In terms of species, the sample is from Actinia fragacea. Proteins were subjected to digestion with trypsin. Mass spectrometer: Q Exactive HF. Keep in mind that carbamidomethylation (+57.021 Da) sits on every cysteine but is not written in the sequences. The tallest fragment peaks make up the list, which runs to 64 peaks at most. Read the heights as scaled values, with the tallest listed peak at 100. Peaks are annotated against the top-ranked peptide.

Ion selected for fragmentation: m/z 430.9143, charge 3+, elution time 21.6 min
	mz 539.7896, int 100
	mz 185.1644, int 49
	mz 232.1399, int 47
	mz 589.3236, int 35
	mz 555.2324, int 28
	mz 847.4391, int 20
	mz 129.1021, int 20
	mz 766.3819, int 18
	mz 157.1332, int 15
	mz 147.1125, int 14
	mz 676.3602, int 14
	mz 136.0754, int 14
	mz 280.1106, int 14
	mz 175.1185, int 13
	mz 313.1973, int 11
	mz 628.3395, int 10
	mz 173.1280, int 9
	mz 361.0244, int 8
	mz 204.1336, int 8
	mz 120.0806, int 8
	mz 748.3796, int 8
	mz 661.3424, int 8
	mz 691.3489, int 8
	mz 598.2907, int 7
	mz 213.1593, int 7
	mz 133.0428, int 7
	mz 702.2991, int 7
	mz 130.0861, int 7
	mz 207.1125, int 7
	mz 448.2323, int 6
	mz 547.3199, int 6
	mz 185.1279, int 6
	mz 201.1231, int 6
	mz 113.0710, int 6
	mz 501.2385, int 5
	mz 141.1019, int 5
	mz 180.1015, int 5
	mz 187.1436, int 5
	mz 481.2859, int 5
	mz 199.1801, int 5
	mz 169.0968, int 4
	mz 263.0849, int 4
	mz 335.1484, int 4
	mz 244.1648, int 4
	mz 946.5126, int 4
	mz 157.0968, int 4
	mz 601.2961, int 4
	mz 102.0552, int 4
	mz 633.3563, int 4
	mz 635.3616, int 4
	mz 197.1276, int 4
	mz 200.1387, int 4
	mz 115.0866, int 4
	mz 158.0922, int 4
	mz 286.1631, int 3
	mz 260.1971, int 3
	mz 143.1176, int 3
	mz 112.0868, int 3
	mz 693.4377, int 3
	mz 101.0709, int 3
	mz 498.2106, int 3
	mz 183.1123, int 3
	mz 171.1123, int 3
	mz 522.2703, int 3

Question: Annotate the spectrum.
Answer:
175.1185 y1 +R
232.1399 y2 +G
501.2385 y5 +GPD
598.2907 y6 +P
766.3819 y8 +PA
539.7896 y11++ +GVR
589.3236 y12++ +V
213.1593 b2 +LV
693.4377 b7
158.0922 y1-NH3
185.1644 a2
129.1021 int. VG-CO
141.1019 int. PA-CO
157.0968 int. VG
169.0968 int. PA
313.1973 int. GVR
112.0868 Imm-R-NH3

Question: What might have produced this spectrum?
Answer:
* LVGVRPAPGPDGR (confidence 0.99)

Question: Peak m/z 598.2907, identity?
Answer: Peak at m/z 598.2907, assigned y6: the last 6 residues (PGPDGR), charge 1+.